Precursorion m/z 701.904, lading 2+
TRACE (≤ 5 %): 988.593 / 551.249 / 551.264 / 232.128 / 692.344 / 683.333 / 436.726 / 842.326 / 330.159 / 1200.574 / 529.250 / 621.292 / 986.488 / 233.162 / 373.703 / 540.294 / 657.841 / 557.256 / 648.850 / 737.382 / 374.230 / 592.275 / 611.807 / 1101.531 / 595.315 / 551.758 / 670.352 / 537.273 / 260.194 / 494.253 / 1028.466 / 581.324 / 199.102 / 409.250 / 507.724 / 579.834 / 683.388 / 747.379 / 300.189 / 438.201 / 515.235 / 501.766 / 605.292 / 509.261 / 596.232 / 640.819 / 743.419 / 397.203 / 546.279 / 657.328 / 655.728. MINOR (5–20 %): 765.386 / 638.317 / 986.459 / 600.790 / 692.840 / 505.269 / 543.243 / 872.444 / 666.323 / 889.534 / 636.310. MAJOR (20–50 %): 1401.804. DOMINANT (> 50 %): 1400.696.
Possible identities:
* ATELVTALKETVK: possible, 60%
* none of these: possible, 40%
Precursor neutral mass: 1401.793 Da
Fragment assignments: b4-H2O at 397.203 | y8 at 889.534 | y9 at 988.593

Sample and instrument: Proteolysis: trypsin.